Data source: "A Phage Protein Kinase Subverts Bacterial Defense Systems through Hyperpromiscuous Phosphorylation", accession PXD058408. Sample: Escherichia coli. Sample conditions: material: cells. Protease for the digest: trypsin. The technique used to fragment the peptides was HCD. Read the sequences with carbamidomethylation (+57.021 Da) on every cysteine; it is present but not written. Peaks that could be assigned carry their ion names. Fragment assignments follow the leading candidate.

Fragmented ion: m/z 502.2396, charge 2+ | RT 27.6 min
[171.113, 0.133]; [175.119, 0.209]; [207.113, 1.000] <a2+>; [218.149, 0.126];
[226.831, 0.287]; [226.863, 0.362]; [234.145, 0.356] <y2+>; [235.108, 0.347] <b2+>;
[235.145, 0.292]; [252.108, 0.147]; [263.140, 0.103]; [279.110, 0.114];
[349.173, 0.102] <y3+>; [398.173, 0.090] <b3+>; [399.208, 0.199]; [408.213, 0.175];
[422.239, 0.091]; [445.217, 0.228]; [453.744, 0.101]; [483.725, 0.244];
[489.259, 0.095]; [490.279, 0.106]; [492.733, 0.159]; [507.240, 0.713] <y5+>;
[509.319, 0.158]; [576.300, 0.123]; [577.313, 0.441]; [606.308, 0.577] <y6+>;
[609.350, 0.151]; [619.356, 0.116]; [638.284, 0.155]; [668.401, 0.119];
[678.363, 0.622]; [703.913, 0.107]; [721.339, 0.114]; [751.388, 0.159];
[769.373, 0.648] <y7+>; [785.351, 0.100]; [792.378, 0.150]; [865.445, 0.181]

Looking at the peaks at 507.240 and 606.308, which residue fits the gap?
The step is 99.068; valine (V) has residue mass 99.068 and matches it.

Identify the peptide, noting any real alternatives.
* AYYVGTDSK (confidence 99%)

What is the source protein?
D-galactose/methyl-galactoside binding periplasmic protein MglB (mglB, P0AEE5), residues 128 to 136.

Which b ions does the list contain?
b2 and b3.